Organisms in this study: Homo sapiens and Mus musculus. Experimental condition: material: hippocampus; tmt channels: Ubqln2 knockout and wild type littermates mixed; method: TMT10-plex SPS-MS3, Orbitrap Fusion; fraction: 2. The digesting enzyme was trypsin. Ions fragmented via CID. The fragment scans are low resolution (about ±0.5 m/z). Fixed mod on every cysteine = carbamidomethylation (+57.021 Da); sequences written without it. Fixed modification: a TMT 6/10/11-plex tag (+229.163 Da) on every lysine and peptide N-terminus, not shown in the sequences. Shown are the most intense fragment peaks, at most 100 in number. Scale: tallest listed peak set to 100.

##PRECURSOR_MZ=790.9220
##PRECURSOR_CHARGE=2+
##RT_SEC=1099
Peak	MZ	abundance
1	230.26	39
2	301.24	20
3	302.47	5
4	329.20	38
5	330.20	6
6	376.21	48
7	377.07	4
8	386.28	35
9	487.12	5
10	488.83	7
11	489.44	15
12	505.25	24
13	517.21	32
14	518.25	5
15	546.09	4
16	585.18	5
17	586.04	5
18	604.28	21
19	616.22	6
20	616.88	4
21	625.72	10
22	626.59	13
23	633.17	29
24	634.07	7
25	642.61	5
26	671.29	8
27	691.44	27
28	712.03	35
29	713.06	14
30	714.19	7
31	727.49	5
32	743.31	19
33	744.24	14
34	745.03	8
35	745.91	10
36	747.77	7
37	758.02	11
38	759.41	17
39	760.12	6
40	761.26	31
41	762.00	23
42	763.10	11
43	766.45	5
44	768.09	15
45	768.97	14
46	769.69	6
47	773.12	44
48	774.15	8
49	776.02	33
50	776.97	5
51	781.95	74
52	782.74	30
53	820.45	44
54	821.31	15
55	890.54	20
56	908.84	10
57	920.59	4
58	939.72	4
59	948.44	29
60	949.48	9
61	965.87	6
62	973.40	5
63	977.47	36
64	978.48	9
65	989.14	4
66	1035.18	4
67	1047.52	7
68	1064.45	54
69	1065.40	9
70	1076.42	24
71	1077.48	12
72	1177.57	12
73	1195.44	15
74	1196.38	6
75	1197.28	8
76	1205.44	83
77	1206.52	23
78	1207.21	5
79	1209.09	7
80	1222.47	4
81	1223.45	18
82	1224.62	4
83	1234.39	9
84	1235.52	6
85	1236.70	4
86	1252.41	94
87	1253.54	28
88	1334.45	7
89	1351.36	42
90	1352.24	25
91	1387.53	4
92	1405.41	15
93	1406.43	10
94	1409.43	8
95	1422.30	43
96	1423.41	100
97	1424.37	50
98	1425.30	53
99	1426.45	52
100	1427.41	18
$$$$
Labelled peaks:
376.21,y1
505.25,y2
633.17,y3
761.26,y4
890.54,y5
977.47,y6
1064.45,y7
1195.44,y8
1252.41,y9
329.20,b1
386.28,b2
517.21,b3
604.28,b4
691.44,b5
820.45,b6
948.44,b7
1076.42,b8
1205.44,b9
487.12,y2-H2O
616.22,y3-NH3
743.31,y4-H2O
1047.52,y7-NH3
301.24,a1
489.44,y6 2+ or a3
1177.57,y8-H2O or a9
781.95,prec-H2O 2+
377.07,y1 isotope
518.25,b3 isotope
634.07,y3 isotope
821.31,b6 isotope
949.48,b7 isotope
978.48,y6 isotope
1065.40,y7 isotope
1077.48,b8 isotope
1196.38,y8 isotope
1206.52,b9 isotope
1253.54,y9 isotope
Peptide call: VGMSSEQQEK
Assignment confidence: very high
Molecular formula: C60[13C]8H115N15[15N]2O23S | Monoisotopic mass: 1579.8282 Da | Error: +0.8 ppm | Bond coverage: 9 of 9 | Taxon: Mus musculus | Measured neutral mass: 1579.829 Da | Residues the ladder does not order: none